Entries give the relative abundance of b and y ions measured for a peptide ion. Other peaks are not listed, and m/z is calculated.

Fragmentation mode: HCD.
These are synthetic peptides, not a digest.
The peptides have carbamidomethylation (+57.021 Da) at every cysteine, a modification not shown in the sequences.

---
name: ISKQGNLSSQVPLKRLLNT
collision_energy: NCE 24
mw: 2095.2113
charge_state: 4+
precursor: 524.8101
peakList:
  120.07: 0.01  # y1
  201.12: 0.03  # b2
  234.11: 0.01  # y2
  314.67: 0.02  # b6++
  371.22: 0.03  # b7++
  414.73: 0.01  # b8++
  423.59: 0.01  # y11+++
  452.61: 0.01  # y12+++
  457.28: 0.01  # b4
  458.25: 0.01  # b9++
  477.81: 0.03  # y8++
  490.30: 0.01  # y13+++
  514.30: 0.01  # b5
  522.28: 0.01  # b10++
  527.34: 0.01  # y9++
  571.81: 0.01  # b11++
  584.02: 0.01  # b16+++
  590.01: 0.01  # y16+++
  591.37: 0.02  # y10++
  616.38: 0.01  # y5
  628.34: 0.04  # b6
  632.71: 0.15  # y17+++
  634.89: 0.13  # y11++
  659.72: 0.01  # b18+++
  661.72: 1.00  # y18+++
  678.40: 0.30  # y12++
  734.95: 0.05  # y13++
  741.43: 0.01  # b7
  791.97: 0.01  # y14++
  820.48: 0.01  # y15++
  875.52: 0.01  # b16++
  884.51: 0.03  # y16++
  954.61: 0.02  # y8

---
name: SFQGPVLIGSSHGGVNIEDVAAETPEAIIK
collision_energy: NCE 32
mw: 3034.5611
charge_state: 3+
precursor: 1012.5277
peakList:
  147.11: 0.12  # y1
  235.11: 0.41  # b2
  260.20: 0.26  # y2
  335.71: 0.02  # y6++
  363.17: 0.21  # b3
  373.28: 0.20  # y3
  420.19: 0.27  # b4
  444.32: 0.30  # y4
  573.36: 0.03  # y5
  616.31: 0.08  # b6
  670.41: 1.00  # y6
  729.39: 0.14  # b7
  769.39: 0.06  # b16++
  771.46: 0.49  # y7
  825.93: 0.03  # b17++
  842.48: 0.07  # b8
  900.50: 0.46  # y8
  947.97: 0.04  # b19++
  971.54: 0.75  # y9
  982.01: 0.06  # y19++
  1025.53: 0.06  # y20++
  1042.58: 0.93  # y10
  1069.04: 0.07  # y21++
  1097.55: 0.35  # y22++
  1141.65: 0.22  # y11
  1154.09: 0.20  # y23++
  1183.58: 0.03  # b24++
  1210.62: 0.22  # b12
  1210.64: 0.22  # y24++
  1256.67: 0.26  # y12
  1308.70: 0.19  # y26++
  1337.21: 0.31  # y27++
  1385.72: 0.32  # y13
  1401.24: 0.04  # y28++
  1498.80: 0.04  # y14
  1537.78: 0.05  # b16
  1612.84: 0.08  # y15
  1650.86: 0.05  # b17
  1768.93: 0.04  # y17
  1825.95: 0.08  # y18

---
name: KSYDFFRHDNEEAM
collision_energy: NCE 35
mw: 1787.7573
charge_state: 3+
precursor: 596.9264
peakList:
  150.06: 1.00  # y1
  216.13: 0.05  # b2
  221.10: 0.30  # y2
  379.20: 0.02  # b3
  494.22: 0.10  # b4
  541.26: 0.03  # b8++
  598.78: 0.13  # b9++
  641.29: 0.02  # b5
  648.28: 0.03  # y10++
  655.80: 0.17  # b10++
  720.32: 0.28  # b11++
  784.84: 0.27  # b12++
  788.36: 0.02  # b6
  820.36: 0.10  # b13++
  944.46: 0.01  # b7
  1196.55: 0.03  # b9

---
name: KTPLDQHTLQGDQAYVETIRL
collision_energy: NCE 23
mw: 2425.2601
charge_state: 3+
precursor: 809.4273
peakList:
  132.10: 0.02  # y1
  230.15: 0.30  # b2
  288.20: 0.09  # y2
  401.29: 0.04  # y3
  410.72: 0.05  # b7++
  447.26: 0.04  # y7++
  461.24: 0.11  # b8++
  502.33: 0.15  # y4
  517.79: 0.12  # b9++
  555.31: 0.15  # b5
  581.81: 0.35  # b10++
  610.33: 0.09  # b11++
  631.38: 0.33  # y5
  667.84: 0.32  # b12++
  683.37: 0.03  # b6
  696.86: 0.11  # y12++
  730.45: 0.39  # y6
  731.87: 0.32  # b13++
  753.40: 0.08  # y13++
  767.39: 0.46  # b14++
  820.43: 0.07  # b7
  848.92: 0.34  # b15++
  872.45: 0.05  # y15++
  893.51: 0.44  # y7
  898.45: 0.16  # b16++
  921.48: 0.05  # b8
  936.48: 0.15  # y16++
  962.97: 0.05  # b17++
  964.55: 0.24  # y8
  994.00: 0.06  # y17++
  1034.56: 0.07  # b9
  1092.60: 0.16  # y9
  1099.07: 1.00  # y19++
  1149.59: 0.20  # y20++
  1207.63: 0.05  # y10
  1264.65: 0.18  # y11
  1392.71: 0.04  # y12

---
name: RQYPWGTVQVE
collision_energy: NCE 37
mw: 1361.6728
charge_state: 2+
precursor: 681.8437
peakList:
  148.06: 0.88  # y1
  247.13: 0.45  # y2
  285.17: 0.15  # b2
  375.19: 0.13  # y3
  448.23: 0.58  # b3
  731.36: 0.30  # b5
  788.38: 0.50  # b6
  889.43: 1.00  # b7
  988.50: 0.63  # b8
  1116.56: 0.72  # b9

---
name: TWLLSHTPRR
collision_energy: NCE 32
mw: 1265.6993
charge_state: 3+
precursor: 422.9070
peakList:
  175.12: 0.37  # y1
  265.16: 0.01  # y4++
  288.13: 0.21  # b2
  333.69: 0.06  # y5++
  377.21: 0.20  # y6++
  401.22: 0.02  # b3
  428.27: 0.06  # y3
  433.75: 0.37  # y7++
  490.29: 1.00  # y8++
  529.32: 0.05  # y4
  546.80: 0.02  # b9++
  583.33: 0.11  # y9++
  666.38: 0.02  # y5
  753.41: 0.03  # y6

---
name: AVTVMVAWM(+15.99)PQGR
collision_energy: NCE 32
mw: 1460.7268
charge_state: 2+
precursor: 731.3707
peakList:
  171.11: 0.64  # b2
  175.12: 0.16  # y1
  232.14: 0.12  # y2
  272.16: 0.53  # b3
  371.23: 0.29  # b4
  457.25: 1.00  # y4
  502.27: 0.26  # b5
  601.34: 0.08  # b6
  604.29: 0.45  # y5
  790.37: 0.78  # y6
  858.45: 0.06  # b8
  861.40: 0.94  # y7
  960.47: 0.66  # y8
  1091.51: 0.63  # y9
  1190.58: 0.14  # y10
  1291.63: 0.30  # y11

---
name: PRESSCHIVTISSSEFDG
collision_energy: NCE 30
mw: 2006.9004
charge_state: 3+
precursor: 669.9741
peakList:
  191.07: 0.68  # y2
  338.13: 0.19  # y3
  427.68: 0.60  # b7++
  484.22: 0.82  # b8++
  533.76: 0.73  # b9++
  584.28: 1.00  # b10++
  640.82: 0.41  # b11++
  684.34: 0.70  # b12++
  771.37: 0.15  # b14++
  835.89: 0.54  # b15++
  854.36: 0.25  # b7
  967.44: 0.35  # b8
  1066.51: 0.43  # b9

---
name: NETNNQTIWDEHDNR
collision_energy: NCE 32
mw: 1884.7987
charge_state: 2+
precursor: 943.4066
peakList:
  175.12: 0.08  # y1
  244.09: 0.24  # b2
  289.16: 0.61  # y2
  345.14: 0.10  # b3
  404.19: 0.16  # y3
  541.25: 0.34  # y4
  573.23: 0.09  # b5
  670.29: 0.48  # y5
  714.32: 0.13  # y11++
  785.32: 0.56  # y6
  821.86: 0.14  # y13++
  971.40: 1.00  # y7
  1084.48: 0.46  # y8
  1185.53: 0.49  # y9
  1313.59: 0.19  # y10
  1427.63: 0.15  # y11
  1541.67: 0.11  # y12

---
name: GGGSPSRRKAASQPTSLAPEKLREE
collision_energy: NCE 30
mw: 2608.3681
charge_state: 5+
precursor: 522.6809
peakList:
  115.05: 0.13  # b2
  148.06: 0.02  # y1
  172.07: 0.03  # b3
  259.10: 0.04  # b4
  273.65: 0.01  # y4++
  277.10: 0.01  # y2
  300.83: 0.01  # y7+++
  337.70: 0.05  # y5++
  362.20: 0.01  # y9+++
  371.54: 0.02  # b12+++
  391.22: 0.01  # y10+++
  402.22: 0.02  # y6++
  414.22: 0.10  # b13+++
  433.20: 0.06  # y3
  442.25: 0.03  # b9++
  446.57: 0.06  # b14+++
  450.74: 0.66  # y7++
  457.25: 0.54  # y12+++
  477.77: 0.02  # b10++
  480.26: 0.09  # b15+++
  486.26: 0.36  # y8++
  509.27: 0.02  # b16+++
  513.28: 0.06  # b11++
  542.80: 0.15  # y9++
  546.29: 0.21  # y4
  556.80: 0.13  # b12++
  586.32: 0.69  # y10++
  620.83: 1.00  # b13++
  636.84: 0.26  # y11++
  674.38: 0.08  # y5
  685.37: 0.40  # y12++
  719.88: 0.01  # b15++
  755.39: 0.02  # b8
  763.40: 0.01  # b16++
  803.43: 0.04  # y6
  819.94: 0.01  # b17++
  832.45: 0.01  # y23+++
  900.48: 0.23  # y7
  971.52: 0.06  # y8
  1084.60: 0.01  # y9
  1171.63: 0.01  # y10
  1272.68: 0.01  # y11